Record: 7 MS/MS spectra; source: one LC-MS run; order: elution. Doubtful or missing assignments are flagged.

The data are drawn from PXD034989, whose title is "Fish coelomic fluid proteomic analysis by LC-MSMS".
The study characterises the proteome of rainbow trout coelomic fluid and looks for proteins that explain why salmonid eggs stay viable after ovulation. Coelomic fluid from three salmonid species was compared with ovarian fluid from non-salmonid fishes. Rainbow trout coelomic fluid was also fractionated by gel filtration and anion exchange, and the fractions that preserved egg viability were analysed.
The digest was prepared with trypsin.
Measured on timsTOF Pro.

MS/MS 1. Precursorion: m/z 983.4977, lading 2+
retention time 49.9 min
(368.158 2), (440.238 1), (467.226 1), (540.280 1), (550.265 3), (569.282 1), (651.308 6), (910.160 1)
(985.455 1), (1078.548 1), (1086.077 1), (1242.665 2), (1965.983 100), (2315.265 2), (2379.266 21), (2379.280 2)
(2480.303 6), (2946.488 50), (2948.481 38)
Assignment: GGSTGSTGGLLAIKDPDTYR - 60%
Matched peaks: 651.308 = y5; 1078.548 = y9; 1965.983 = p
Further peaks fit a co-eluting peptide: YGFVTPLTSM[+15.9949]VVTKPQGETSQVAHKPK, 3+, precursor 982.85. Ions: 368.158 = b3; 467.226 = b4; 2379.266 = y22; 2480.303 = y23

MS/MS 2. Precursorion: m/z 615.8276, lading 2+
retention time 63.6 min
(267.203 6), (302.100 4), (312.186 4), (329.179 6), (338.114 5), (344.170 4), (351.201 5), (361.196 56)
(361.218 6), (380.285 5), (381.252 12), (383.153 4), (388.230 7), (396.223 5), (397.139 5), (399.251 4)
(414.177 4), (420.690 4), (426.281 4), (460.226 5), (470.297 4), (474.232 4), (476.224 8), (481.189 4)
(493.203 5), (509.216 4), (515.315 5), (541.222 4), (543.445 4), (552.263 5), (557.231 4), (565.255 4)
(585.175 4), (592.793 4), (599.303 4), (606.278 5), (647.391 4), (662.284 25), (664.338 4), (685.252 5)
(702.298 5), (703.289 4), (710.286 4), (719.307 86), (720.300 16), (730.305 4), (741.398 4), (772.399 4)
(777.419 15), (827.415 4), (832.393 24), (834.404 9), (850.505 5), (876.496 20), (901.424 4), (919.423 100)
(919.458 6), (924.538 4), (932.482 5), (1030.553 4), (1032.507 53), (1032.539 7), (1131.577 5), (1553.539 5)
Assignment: VVLSLGGEDWR - 99%
Matched peaks: 302.100 = int. GED; 344.170 = y2-NH3; 361.196 = y2; 381.252 = b4-H2O; 476.224 = y3; 662.284 = y5; 719.307 = y6; 832.393 = y7; 919.423 = y8; 1032.507 = y9; 1131.577 = y10

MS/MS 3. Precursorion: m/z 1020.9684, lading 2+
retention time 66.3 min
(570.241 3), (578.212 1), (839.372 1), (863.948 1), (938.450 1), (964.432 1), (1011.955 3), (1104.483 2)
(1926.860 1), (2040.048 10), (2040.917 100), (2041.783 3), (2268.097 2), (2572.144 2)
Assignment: LPEDDPTAVSC[+57.0215]TFSC[+57.0215]TLK - 60%
Matched peaks: 570.241 = b5; 839.372 = b8; 938.450 = b9; 964.432 = y17^2; 1011.955 = p-H2O^2; 2040.917 = p

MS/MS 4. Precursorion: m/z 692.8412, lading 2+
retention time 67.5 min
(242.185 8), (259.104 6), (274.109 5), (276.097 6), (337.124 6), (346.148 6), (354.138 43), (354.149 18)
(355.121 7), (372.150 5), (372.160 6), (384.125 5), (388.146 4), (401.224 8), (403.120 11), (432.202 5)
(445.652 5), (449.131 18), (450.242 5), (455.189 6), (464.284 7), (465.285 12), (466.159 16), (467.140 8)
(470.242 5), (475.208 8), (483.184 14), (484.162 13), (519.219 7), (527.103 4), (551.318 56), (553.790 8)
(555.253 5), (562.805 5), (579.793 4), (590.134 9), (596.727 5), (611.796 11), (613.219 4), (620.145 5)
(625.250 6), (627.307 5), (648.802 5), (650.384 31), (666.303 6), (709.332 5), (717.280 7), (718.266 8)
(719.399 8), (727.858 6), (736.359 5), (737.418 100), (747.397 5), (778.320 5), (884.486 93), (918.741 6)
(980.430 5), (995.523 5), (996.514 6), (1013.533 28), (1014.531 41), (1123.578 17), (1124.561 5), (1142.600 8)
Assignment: ENQEFSVSGFLK - 99%
Matched peaks: 242.185 = y2-H2O; 354.138 = b3-H2O; 355.121 = b3-NH3; 372.150 = b3; 464.284 = y4; 483.184 = b4-H2O; 484.162 = b4-NH3; 519.219 = int. NQEF; 551.318 = y5; 650.384 = y6; 717.280 = b6-H2O; 718.266 = b6-NH3; 737.418 = y7; 884.486 = y8; 995.523 = y9-H2O; 1013.533 = y9; 1123.578 = y10-H2O; 1124.561 = y10-NH3

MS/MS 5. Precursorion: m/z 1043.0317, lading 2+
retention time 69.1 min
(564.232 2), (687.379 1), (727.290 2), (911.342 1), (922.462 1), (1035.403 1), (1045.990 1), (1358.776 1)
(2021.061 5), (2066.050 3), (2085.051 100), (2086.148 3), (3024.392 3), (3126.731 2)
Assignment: SSEM[+15.9949]IYSDLPSNFKPIIK - 60%
Matched peaks: 564.232 = b5; 727.290 = b6; 911.342 = b8-H2O; 1358.776 = y12; 2085.051 = p

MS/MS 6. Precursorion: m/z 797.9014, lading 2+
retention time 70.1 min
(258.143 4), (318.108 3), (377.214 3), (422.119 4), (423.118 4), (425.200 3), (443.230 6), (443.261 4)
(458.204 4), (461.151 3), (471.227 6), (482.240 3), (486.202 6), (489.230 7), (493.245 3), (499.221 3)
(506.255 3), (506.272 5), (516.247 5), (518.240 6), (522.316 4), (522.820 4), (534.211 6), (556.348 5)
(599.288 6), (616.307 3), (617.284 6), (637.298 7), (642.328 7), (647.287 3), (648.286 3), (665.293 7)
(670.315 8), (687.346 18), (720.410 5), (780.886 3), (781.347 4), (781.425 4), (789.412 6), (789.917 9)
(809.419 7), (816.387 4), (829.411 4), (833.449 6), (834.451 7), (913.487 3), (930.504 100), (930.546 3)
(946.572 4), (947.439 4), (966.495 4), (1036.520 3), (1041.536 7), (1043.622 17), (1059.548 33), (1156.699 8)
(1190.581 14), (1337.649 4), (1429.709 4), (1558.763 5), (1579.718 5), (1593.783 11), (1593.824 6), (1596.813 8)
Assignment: GSLFMEPNYLQAPK - 99%
Matched peaks: 258.143 = b3; 443.261 = y4; 518.240 = b5-H2O; 556.348 = y5; 616.307 = int. PNYLQ; 637.298 = a6; 647.287 = b6-H2O; 665.293 = b6; 687.346 = int. PNYLQA; 833.449 = y7; 913.487 = y8-NH3; 930.504 = y8; 1041.536 = y9-H2O; 1059.548 = y9; 1190.581 = y10; 1337.649 = y11

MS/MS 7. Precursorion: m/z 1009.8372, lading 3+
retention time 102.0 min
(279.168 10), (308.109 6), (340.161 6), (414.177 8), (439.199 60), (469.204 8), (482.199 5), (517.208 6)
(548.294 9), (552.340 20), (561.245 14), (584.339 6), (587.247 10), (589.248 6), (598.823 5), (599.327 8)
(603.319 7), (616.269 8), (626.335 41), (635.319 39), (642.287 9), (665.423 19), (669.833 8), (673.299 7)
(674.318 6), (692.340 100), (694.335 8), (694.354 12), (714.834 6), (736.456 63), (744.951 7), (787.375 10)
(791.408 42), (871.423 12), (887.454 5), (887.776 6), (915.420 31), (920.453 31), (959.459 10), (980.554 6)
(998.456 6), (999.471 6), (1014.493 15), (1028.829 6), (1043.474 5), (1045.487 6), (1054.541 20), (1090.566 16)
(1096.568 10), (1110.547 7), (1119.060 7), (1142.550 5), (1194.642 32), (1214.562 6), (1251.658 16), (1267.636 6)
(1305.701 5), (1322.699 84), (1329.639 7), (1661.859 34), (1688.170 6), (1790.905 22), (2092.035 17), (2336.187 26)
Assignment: LPIIDIAPM[+15.9949]DVGAPNQEFGIEVGPVC[+57.0215]FL - 90%
Matched peaks: 279.168 = y2; 308.109 = int. C[+57.0215]F; 340.161 = int. PNQ; 414.177 = int. GPVC[+57.0215]; 439.199 = y3; 469.204 = int. PNQE; 552.340 = b5; 587.247 = int. PM[+15.9949]DVGA; 616.269 = int. PNQEF; 635.319 = y5; 665.423 = b6; 692.340 = y6; 736.456 = b7; 791.408 = y7; 920.453 = y8; 980.554 = b9; 1090.566 = y10; 1194.642 = b11; 1251.658 = b12; 1322.699 = b13; 1661.859 = b16; 1790.905 = b17; 2336.187 = b22